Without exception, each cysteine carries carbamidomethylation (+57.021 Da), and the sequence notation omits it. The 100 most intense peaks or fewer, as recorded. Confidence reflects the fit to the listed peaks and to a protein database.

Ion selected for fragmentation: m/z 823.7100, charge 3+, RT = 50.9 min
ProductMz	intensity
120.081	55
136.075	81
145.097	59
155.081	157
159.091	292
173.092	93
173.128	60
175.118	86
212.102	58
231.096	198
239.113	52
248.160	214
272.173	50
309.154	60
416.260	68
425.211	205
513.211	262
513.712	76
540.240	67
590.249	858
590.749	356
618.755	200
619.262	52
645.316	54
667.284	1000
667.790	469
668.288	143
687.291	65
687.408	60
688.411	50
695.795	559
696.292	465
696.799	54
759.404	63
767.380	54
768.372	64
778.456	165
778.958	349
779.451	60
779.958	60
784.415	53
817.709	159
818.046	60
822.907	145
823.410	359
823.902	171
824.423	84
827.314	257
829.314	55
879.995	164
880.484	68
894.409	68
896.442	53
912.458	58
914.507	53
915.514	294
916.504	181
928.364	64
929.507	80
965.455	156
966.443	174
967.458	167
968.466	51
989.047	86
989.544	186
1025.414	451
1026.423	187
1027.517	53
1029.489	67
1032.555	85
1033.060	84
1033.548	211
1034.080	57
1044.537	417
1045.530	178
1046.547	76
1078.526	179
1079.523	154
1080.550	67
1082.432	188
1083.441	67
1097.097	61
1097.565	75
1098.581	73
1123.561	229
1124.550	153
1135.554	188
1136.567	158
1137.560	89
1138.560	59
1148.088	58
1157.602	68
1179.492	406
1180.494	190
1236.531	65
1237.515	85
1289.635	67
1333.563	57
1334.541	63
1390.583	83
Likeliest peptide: (carb)-HCLALQEALGPGPGPTGDDDYSR
Match probability: 0.99
Mods: carbamylation on the N-terminus; Chemical formula: C103H157N31O38S; Matched intensity: 49%; Bond coverage: 12 of 22; Protein's organism: Homo sapiens
Assigned peaks: 136.075 Imm-Y, 155.081 internal GP, 175.118 y1, 212.102 internal GPG, 309.154 internal GPGP, 425.211 y3, 513.211 y9^2, 513.712 y9^2 13C, 540.240 y4, 590.249 y11^2, 590.749 y11^2 13C, 618.755 y12^2, 619.262 y12^2 13C, 667.284 y13^2, 667.790 y13^2 13C, 668.288 y13^2 13C2, 695.795 y14^2, 696.292 y14^2 13C, 696.799 y14^2 13C2, 817.709 p-18^3, 818.046 p-18^3 13C, 827.314 y7, 928.364 y8, 966.443 b8, 1025.414 y9, 1026.423 y9 13C, 1082.432 y10, 1083.441 y10 13C, 1179.492 y11, 1180.494 y11 13C, 1333.563 y13, 1390.583 y14

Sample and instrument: Organism(s): Homo sapiens. The fragmentation method was HCD.